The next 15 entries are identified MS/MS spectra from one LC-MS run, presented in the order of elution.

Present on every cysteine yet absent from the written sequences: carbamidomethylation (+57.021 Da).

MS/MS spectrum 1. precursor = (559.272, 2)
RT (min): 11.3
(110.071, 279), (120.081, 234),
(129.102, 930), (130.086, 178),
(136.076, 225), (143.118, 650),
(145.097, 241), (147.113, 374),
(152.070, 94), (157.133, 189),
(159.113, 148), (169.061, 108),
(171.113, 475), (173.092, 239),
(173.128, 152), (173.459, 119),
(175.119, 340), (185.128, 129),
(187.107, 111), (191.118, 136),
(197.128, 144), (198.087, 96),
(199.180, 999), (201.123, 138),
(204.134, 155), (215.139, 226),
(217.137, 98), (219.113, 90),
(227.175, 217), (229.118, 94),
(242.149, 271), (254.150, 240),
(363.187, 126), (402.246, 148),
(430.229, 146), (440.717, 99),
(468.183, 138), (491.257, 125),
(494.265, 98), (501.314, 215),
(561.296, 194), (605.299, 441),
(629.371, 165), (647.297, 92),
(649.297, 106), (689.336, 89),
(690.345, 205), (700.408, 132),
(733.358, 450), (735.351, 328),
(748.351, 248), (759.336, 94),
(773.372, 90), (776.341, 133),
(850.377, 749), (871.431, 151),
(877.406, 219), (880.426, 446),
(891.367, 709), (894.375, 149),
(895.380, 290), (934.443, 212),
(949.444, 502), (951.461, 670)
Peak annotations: 147.113 [y1 +K], 647.297 [y6], 776.341 [y7 +E], 891.367 [y8 +D], 227.175 [b2 +LI], 129.102 [y1-18], 130.086 [y1-17], 201.123 [y2-17], 199.180 [a2]
Top candidate: LIDENGEEAK
Posterior probability: 90%
Chemical formula: C46H76N12O20 | Cleavages seen: 4 of 9

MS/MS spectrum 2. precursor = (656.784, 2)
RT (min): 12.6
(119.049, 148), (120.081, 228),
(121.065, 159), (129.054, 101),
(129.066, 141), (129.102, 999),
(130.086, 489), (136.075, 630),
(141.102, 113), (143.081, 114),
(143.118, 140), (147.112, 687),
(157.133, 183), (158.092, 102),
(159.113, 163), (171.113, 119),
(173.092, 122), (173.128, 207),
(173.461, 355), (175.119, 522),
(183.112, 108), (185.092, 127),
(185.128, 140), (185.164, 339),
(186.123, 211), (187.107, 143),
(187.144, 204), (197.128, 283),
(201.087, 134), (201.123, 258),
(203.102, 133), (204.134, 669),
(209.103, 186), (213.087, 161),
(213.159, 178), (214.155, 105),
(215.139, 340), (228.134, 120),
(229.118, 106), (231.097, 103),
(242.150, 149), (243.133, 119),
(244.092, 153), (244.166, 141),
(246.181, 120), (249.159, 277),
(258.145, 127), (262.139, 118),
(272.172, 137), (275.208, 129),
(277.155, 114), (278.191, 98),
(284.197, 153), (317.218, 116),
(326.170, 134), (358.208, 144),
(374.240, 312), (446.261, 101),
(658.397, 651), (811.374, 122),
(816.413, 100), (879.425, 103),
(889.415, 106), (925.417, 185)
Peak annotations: 147.112 [y1 +K], 204.134 [y2 +G], 317.218 [y3 +I], 374.240 [y4 +G], 811.374 [y7 +CNY], 925.417 [y8 +N], 129.102 [y1-18], 130.086 [y1-17], 186.123 [y2-18], 187.107 [y2-17], 228.134 [int(GIG)], 136.075 [Y immonium]
Top candidate: GSDQNCNYGIGK
Posterior probability: 99%
Chemical formula: C52H81N17O21S | Cleavages seen: 6 of 11

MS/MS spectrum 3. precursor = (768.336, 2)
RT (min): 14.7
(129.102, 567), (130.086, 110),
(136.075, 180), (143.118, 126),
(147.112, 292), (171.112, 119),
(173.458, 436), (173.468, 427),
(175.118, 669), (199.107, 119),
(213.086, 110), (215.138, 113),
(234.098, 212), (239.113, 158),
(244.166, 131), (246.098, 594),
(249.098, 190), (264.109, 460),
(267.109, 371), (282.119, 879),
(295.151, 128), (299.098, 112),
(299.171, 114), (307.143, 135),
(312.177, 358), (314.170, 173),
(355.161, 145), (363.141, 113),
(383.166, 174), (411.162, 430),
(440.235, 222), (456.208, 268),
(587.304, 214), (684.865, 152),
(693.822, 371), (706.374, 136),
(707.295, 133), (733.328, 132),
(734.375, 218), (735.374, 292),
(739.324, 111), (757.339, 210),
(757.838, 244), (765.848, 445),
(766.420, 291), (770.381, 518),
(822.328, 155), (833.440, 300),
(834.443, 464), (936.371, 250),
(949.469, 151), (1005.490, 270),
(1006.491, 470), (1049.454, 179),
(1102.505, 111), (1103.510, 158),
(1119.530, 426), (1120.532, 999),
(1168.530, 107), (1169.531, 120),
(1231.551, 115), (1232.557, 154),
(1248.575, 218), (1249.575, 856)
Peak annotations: 147.112 [y1 +K], 307.143 [y2 +C], 822.328 [y7], 936.371 [y8 +N], 1049.454 [y9 +L], 129.102 [y1-18], 130.086 [y1-17]
Top candidate: VDNSALNGEAEECK
Posterior probability: 90%
Chemical formula: C60H98N18O27S | Cleavages seen: 5 of 13

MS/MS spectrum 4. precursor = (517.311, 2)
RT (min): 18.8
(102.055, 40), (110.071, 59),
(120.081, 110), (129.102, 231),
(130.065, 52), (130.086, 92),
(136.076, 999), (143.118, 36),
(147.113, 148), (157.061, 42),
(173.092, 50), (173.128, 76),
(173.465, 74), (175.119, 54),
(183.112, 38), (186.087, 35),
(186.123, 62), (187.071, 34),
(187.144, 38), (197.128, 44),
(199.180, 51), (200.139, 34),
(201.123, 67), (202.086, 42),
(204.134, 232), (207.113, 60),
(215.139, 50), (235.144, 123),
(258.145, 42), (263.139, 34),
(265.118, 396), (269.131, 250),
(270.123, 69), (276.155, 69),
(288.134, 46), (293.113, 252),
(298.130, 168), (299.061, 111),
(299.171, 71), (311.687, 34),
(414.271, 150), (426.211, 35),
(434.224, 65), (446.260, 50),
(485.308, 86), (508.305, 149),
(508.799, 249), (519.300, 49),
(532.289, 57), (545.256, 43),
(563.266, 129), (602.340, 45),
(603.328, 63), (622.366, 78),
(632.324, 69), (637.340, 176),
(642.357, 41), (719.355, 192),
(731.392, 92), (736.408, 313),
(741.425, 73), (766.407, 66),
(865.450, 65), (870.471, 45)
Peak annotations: 147.113 [y1 +K], 204.134 [y2 +G], 414.271 [y4 +PI], 485.308 [y5 +A], 622.366 [y6 +H], 311.687 [y6^2+], 186.087 [b2 +QG], 299.171 [b3 +L], 129.102 [y1-18], 130.086 [y1-17], 186.123 [y2-18], 532.289 [b5-17], 602.340 [b6-18], 603.328 [b6-17], 508.305 [p-18^2+], 508.799 [p-17^2+], 110.071 [H immonium]
Top candidate: QGLIHAPIGK
Posterior probability: 99%
Chemical formula: C47H80N14O12 | Cleavages seen: 7 of 9

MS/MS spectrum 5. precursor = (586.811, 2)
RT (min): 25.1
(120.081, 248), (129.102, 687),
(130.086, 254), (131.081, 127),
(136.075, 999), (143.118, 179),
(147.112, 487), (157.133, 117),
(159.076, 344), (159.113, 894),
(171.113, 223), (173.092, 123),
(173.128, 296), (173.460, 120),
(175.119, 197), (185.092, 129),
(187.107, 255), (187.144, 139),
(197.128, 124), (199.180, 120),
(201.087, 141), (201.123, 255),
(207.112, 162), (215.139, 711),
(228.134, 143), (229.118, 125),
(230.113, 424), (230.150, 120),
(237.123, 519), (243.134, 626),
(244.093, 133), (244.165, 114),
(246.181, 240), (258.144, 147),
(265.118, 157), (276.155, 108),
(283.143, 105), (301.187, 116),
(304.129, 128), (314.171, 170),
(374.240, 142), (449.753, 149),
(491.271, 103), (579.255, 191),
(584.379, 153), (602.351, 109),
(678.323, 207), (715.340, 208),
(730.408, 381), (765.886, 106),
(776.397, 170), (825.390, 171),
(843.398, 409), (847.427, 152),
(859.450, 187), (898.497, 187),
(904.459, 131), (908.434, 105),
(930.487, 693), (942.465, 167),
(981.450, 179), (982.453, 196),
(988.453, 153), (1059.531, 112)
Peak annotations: 147.112 [y1 +K], 374.240 [y3 +NL], 602.351 [y5 +EV], 730.408 [y7 +GA], 859.450 [y8 +E], 930.487 [y9 +A], 1059.531 [y10 +E], 243.134 [b2 +LE], 314.171 [b3 +A], 129.102 [y1-18], 130.086 [y1-17], 215.139 [a2]
Top candidate: LEAEGAEVNLK
Posterior probability: 99%
Chemical formula: C50H85N13O19 | Cleavages seen: 7 of 10
Probably co-isolated: TGAVQEYTFR, 2+, precursor 586.29. Ions: 159.076 [b2], 175.119 [y1], 230.113 [b3], 715.340 [y5], 843.398 [y6], 942.465 [y7]

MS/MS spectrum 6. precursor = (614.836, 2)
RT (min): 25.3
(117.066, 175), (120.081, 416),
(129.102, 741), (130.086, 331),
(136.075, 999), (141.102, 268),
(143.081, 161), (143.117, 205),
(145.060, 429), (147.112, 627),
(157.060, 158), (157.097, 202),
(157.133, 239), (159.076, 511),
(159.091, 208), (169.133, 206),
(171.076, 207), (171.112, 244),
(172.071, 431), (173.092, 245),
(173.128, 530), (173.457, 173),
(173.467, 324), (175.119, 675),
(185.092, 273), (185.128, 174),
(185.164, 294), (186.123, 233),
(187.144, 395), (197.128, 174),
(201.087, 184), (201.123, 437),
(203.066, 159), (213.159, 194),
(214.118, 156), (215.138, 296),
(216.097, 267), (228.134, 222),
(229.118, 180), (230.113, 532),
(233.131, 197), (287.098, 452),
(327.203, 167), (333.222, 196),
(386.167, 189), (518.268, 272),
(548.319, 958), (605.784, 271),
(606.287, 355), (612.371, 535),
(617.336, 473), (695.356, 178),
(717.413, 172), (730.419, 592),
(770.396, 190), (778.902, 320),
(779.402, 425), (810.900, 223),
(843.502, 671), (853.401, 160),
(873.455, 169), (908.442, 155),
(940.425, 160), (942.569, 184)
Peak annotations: 175.119 [y1 +R], 518.268 [y4 +QNT], 617.336 [y5 +V], 730.419 [y6 +L], 843.502 [y7 +L], 942.569 [y8 +V], 172.071 [b2 +NG], 287.098 [b3 +D], 386.167 [b4 +V]
Top candidate: NGDVLLVQNTR
Posterior probability: 99%
Chemical formula: C51H89N17O18 | Cleavages seen: 7 of 10

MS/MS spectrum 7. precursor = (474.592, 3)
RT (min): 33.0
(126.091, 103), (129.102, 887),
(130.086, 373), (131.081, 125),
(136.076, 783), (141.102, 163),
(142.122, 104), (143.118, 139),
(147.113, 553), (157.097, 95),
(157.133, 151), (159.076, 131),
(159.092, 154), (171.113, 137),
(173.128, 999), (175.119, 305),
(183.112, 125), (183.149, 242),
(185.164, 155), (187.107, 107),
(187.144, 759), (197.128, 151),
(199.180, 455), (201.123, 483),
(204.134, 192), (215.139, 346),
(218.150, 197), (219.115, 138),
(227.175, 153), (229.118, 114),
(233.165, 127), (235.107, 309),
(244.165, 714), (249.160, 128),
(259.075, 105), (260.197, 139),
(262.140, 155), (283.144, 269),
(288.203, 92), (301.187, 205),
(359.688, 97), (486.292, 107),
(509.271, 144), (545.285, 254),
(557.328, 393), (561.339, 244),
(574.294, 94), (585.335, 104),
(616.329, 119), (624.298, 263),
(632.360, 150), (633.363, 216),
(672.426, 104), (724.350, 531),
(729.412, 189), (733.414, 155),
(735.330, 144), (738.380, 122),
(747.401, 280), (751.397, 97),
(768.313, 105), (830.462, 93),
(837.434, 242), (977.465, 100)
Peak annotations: 147.113 [y1 +K], 218.150 [y2 +A], 183.112 [y3^2+ +F], 509.271 [y5 +GS], 624.298 [y6 +D], 557.328 [b5], 129.102 [y1-18], 130.086 [y1-17], 201.123 [y2-17], 735.330 [y7-17]
Top candidate: KILSDIQDGSFAK
Posterior probability: 99%
Chemical formula: C63H104N16O21 | Cleavages seen: 6 of 12

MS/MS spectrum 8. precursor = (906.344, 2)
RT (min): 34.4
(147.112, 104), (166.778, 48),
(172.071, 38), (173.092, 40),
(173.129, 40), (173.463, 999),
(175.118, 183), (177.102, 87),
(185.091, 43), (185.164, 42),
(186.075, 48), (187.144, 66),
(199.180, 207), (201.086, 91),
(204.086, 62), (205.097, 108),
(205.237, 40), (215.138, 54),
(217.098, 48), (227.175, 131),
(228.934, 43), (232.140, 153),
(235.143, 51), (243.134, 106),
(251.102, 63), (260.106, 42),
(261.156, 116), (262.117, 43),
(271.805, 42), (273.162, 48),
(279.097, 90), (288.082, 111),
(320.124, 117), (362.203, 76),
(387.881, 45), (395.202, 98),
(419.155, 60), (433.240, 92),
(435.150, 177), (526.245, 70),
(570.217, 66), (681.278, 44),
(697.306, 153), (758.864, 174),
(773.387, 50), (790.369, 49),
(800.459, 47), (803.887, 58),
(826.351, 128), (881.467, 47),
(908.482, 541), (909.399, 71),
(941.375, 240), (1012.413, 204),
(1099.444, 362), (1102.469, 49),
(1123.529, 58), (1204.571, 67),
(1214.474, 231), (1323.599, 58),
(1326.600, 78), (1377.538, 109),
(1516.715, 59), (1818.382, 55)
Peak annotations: 175.118 [y1 +R], 232.140 [y2 +G], 395.202 [y3 +Y], 526.245 [y4 +M], 697.306 [y6 +GN], 826.351 [y7 +E], 941.375 [y8 +D], 1012.413 [y9 +A], 1099.444 [y10 +S], 1214.474 [y11 +D], 1377.538 [y12 +Y], 205.097 [b2 +FG], 320.124 [b3 +D], 435.150 [b4 +D], 177.102 [a2], 288.082 [int(GDD)]
Top candidate: FGDDYDSADEGNMYGR
Posterior probability: 99%
Chemical formula: C75H102N20O31S | Cleavages seen: 13 of 15

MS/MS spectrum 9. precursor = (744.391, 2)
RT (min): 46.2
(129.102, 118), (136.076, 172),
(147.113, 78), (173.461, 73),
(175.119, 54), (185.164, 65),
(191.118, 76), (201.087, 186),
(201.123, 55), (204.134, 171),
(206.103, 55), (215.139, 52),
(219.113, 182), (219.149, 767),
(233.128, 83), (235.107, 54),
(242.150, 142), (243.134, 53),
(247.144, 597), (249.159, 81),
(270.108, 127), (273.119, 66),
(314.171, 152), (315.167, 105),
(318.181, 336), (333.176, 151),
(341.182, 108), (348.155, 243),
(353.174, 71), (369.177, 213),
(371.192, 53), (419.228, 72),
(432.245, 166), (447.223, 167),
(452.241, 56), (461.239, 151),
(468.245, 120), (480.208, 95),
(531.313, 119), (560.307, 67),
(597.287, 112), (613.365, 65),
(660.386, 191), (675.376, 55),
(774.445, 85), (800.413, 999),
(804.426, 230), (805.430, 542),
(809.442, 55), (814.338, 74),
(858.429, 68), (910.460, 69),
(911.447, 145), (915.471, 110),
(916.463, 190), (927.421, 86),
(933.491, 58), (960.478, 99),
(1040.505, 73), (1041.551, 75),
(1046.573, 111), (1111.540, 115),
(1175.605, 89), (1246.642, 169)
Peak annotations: 147.113 [y1 +K], 204.134 [y2 +G], 333.176 [y3 +E], 432.245 [y4 +V], 531.313 [y5 +V], 800.413 [y8 +PGD], 1041.551 [y10 +LQ], 247.144 [b2 +VF], 318.181 [b3 +A], 447.223 [b4 +E], 560.307 [b5 +L], 129.102 [y1-18], 315.167 [y3-18], 910.460 [y9-18], 911.447 [y9-17], 219.149 [a2], 419.228 [a4], 191.118 [int(FA-28)], 201.087 [int(AE)], 215.139 [int(EL-28)], 219.113 [int(FA)], 242.150 [int(LQ)], 243.134 [int(EL)], 270.108 [int(PGD)], 314.171 [int(AEL)], 348.155 [int(FAE)], 369.177 [int(PGDV)], 371.192 [int(ELQ)], 461.239 [int(FAEL)], 468.245 [int(ELQP)], 597.287 [int(PGDVVE)]
Top candidate: VFAELQPGDVVEGK
Posterior probability: 99%
Chemical formula: C67H106N16O22 | Cleavages seen: 10 of 13

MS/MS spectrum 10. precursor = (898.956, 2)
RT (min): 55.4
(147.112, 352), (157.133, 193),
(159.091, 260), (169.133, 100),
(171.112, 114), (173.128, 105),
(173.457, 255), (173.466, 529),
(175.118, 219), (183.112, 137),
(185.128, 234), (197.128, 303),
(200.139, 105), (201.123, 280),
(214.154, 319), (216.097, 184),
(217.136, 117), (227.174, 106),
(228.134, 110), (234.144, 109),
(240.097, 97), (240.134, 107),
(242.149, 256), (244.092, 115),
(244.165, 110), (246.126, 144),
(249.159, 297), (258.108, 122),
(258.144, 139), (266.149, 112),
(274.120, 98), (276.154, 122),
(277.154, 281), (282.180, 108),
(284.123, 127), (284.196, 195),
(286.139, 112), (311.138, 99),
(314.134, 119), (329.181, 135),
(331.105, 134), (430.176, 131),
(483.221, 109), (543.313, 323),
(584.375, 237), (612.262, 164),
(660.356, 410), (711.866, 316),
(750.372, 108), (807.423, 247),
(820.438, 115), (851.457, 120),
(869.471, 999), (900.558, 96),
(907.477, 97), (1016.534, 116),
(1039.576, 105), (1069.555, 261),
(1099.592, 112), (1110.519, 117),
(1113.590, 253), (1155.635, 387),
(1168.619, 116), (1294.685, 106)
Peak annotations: 147.112 [y1 +K], 234.144 [y2 +S], 660.356 [y6], 807.423 [y7 +F], 1069.555 [y9 +YV], 1168.619 [y10 +V], 242.149 [b2 +QL], 329.181 [b3 +S], 483.221 [b5-17], 612.262 [b6-17], 214.154 [a2], 240.134 [int(LSG-18)], 258.144 [int(LSG)], 314.134 [int(PTD)]
Top candidate: QLSGNEVYVFPTDISK
Posterior probability: 99%
Chemical formula: C81H125N19O27 | Cleavages seen: 8 of 15

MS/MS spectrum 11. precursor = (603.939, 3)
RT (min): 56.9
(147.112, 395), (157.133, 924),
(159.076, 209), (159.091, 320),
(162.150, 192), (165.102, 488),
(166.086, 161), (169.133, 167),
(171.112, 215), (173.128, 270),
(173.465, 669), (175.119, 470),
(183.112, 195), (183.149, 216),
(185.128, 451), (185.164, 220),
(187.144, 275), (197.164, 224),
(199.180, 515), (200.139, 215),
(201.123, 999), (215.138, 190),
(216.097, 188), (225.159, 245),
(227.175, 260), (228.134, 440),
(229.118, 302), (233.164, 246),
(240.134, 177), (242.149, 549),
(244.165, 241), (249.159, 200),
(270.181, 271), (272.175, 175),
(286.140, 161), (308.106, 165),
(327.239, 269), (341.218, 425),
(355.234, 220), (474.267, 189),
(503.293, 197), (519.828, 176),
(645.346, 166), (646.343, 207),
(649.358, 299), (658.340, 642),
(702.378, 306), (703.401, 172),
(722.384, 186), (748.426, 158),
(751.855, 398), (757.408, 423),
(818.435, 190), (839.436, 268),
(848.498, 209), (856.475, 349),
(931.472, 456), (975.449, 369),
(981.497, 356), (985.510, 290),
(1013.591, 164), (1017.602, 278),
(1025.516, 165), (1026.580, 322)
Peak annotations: 175.119 [y1 +R], 474.267 [y4 +GLE], 702.378 [y6 +VE], 839.436 [y7 +H], 1025.516 [y8 +W], 751.855 [y13^2+], 308.106 [b2 +FC], 159.091 [W immonium]
Top candidate: FCSGADFWHVEGLER
Posterior probability: 90%
Chemical formula: C81H112N22O24S | Cleavages seen: 6 of 14

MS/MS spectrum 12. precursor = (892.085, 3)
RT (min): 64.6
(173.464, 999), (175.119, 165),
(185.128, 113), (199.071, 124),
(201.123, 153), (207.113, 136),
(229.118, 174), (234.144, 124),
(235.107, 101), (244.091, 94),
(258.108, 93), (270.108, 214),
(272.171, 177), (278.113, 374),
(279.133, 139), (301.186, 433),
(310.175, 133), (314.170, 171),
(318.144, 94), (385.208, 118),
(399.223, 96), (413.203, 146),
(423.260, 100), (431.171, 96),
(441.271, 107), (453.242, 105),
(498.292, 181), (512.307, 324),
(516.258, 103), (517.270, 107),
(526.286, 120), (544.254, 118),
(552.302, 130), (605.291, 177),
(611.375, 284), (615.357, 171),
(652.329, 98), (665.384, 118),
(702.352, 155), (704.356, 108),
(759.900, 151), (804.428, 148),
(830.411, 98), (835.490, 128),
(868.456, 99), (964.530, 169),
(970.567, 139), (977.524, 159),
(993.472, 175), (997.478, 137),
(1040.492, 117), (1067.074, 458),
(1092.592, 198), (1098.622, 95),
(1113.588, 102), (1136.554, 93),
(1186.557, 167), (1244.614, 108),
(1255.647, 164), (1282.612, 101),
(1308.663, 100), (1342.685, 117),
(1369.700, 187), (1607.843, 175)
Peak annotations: 175.119 [y1 +R], 517.270 [y4 +NLD], 702.352 [y6 +NA], 830.411 [y7 +Q], 993.472 [y8 +Y], 229.118 [b2 +DL], 605.291 [b5 +YNV], 704.356 [b6 +V], 201.123 [a2]
Top candidate: DLYNVVVGANETDYQYQNANLDR
Posterior probability: 90%
Chemical formula: C115H172N32O42 | Cleavages seen: 8 of 22

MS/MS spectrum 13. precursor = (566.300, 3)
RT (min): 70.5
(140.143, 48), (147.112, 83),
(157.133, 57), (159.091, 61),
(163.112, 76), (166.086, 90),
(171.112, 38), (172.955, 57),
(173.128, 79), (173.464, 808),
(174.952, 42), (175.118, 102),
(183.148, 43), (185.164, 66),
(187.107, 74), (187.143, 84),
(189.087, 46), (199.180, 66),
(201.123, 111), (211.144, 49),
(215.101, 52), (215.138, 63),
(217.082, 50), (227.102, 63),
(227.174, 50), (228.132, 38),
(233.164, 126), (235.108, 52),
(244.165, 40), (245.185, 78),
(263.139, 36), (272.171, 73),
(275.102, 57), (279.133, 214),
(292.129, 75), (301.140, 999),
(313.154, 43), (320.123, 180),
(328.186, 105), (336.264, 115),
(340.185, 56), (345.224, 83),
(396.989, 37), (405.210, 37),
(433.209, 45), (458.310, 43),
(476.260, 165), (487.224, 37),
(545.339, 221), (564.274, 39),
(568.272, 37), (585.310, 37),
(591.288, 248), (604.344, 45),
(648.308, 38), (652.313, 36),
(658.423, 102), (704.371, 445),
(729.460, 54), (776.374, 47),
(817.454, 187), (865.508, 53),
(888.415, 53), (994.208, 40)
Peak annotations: 175.118 [y1 +R], 345.224 [y3 +IG], 458.310 [y4 +L], 545.339 [y5 +S], 658.423 [y6 +I], 729.460 [y7 +A], 227.102 [b2 +EP], 564.274 [b5-18]
Top candidate: EPQNLEEQAISLIGR
Posterior probability: 90%
Chemical formula: C72H121N21O26 | Cleavages seen: 7 of 14

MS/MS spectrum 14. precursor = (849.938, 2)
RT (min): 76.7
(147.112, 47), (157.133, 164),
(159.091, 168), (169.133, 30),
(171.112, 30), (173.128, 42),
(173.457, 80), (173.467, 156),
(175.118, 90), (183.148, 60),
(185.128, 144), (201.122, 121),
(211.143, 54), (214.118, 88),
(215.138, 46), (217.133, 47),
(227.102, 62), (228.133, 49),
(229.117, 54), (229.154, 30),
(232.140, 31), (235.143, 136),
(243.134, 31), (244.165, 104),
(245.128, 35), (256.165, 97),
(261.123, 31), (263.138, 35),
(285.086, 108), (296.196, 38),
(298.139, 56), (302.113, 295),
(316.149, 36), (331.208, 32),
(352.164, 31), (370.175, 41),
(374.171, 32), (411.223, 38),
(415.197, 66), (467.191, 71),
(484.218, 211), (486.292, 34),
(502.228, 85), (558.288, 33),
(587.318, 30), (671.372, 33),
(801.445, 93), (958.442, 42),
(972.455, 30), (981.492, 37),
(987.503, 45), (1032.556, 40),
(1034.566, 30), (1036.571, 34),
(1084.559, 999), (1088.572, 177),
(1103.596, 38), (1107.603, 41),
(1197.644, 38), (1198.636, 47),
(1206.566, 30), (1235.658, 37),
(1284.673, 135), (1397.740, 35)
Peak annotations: 175.118 [y1 +R], 232.140 [y2 +G], 331.208 [y3 +V], 801.445 [y7], 987.503 [y9 +AD], 1084.559 [y10 +P], 1197.644 [y11 +I], 1284.673 [y12 +S], 302.113 [b2 +WD], 415.197 [b3 +I], 502.228 [b4 +S], 484.218 [b4-18], 173.128 [int(IS-28)], 183.148 [int(IP-28)], 201.122 [int(IS)], 211.143 [int(IP)], 229.117 [int(DI)], 298.139 [int(DIS-18)], 316.149 [int(DIS)], 159.091 [W immonium]
Top candidate: WDISIPADLVEEVGR
Posterior probability: 99%
Chemical formula: C76H119N19O25 | Cleavages seen: 9 of 14

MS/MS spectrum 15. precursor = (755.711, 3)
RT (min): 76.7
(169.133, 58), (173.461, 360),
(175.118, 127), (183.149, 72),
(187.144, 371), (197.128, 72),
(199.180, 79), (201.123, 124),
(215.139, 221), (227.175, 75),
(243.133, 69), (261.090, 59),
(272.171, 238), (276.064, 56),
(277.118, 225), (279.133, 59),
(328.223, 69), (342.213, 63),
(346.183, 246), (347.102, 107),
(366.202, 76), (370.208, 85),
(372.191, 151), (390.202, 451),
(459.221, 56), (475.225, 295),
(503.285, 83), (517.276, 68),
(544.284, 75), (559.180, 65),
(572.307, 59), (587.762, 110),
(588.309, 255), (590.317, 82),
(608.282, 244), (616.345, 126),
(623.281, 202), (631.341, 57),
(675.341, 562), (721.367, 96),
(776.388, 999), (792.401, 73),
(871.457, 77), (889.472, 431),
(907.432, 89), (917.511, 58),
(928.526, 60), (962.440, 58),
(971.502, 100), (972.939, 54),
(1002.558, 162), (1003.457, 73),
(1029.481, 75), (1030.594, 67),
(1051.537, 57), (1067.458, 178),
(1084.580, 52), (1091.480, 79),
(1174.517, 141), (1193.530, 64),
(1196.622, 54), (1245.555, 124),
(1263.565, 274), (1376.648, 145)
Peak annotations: 175.118 [y1 +R], 346.183 [y3 +GN], 475.225 [y4 +E], 588.309 [y5 +I], 675.341 [y6 +S], 889.472 [y8 +LT], 1002.558 [y9 +L], 370.208 [b5], 517.276 [b6 +F], 616.345 [b7 +V], 962.440 [b10 +CGE], 1091.480 [b11 +E], 1263.565 [b13 +TA], 1376.648 [b14 +L], 871.457 [y8-18], 1174.517 [b12-18], 1245.555 [b13-18], 342.213 [a5], 187.144 [int(LT-28)], 197.128 [int(LT-18)], 199.180 [int(LL-28)], 201.123 [int(SI)], 215.139 [int(LT)], 227.175 [int(LL)], 243.133 [int(IE)], 328.223 [int(LLT)], 347.102 [int(CGE)]
Top candidate: LGAGAFVCGEETALLTSIEGNR
Posterior probability: 99%
Chemical formula: C96H157N27O34S | Cleavages seen: 12 of 21

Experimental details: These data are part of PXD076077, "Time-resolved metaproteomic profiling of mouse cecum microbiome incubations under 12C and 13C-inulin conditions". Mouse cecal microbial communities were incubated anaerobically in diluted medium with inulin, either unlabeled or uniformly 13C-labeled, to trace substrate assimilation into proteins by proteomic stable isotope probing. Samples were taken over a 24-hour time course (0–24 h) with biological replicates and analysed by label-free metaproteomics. Digestion protease: trypsin. Instrument: Orbitrap Fusion, HCD.